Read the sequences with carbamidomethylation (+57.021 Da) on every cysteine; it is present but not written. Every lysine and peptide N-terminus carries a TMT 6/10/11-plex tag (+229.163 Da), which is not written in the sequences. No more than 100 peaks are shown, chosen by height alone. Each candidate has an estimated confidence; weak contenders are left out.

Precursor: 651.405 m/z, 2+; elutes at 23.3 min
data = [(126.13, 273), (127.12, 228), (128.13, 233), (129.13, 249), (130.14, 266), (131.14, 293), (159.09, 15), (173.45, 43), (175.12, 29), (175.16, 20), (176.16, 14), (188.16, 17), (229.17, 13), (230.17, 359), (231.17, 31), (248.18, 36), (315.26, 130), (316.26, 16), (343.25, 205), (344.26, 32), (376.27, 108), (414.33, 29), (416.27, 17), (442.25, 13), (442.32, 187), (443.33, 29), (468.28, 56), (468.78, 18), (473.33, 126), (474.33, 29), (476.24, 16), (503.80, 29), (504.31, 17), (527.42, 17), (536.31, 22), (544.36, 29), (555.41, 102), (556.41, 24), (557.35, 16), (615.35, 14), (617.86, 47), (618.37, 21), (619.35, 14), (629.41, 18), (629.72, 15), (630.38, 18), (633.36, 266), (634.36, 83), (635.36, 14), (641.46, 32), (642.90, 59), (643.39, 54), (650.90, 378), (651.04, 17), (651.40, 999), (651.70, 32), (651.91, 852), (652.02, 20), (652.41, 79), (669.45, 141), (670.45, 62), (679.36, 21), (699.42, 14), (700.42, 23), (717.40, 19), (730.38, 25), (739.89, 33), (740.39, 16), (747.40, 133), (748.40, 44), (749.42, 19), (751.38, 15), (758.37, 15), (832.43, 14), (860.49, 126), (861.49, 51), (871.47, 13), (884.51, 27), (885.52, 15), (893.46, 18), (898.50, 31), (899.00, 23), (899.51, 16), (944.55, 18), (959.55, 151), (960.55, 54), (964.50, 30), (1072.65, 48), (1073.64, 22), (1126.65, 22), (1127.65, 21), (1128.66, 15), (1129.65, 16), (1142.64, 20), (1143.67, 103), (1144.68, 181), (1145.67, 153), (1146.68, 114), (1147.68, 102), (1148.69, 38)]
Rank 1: IVLNPCK
Estimated confidence: very strong
Not ruled out: none close
PTMs: only the fixed ones
Chemical formula: C53[13C]8H106N12[15N]2O14S
Share of listed intensity explained: 71%
Cleavages seen: 6 of 6
Peak labels: 651.40 (precursor++), 651.91 (precursor++ isotope), 230.17 (cleaved tag), 131.14 (reporter), 126.13 (reporter), 130.14 (reporter), 633.36 (y3), 129.13 (reporter), 128.13 (reporter), 127.12 (reporter), 343.25 (b1), 442.32 (b2), 959.55 (y6), 669.45 (b4), 747.40 (y4), 315.26 (a1), 860.49 (y5), 376.27 (y1), 555.41 (b3), 634.36 (y3 isotope), 652.41 (precursor++ 2nd isotope), 670.45 (b4 isotope), 642.90 (precursor-NH3++), 960.55 (y6 isotope), 861.49 (y5 isotope), 748.40 (y4 isotope), 344.26 (b1 isotope), 641.46 (a4), 231.17 (cleaved tag isotope), 443.33 (b2 isotope), 414.33 (a2), 730.38 (y4-NH3), 556.41 (b3 isotope), 536.31 (y2), 527.42 (a3), 316.26 (a1 isotope), 615.35 (y3-H2O)

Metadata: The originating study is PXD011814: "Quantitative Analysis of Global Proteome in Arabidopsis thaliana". The sample is from Arabidopsis thaliana. Cleavage enzyme: trypsin. Instrument: Q Exactive (fragmentation by HCD).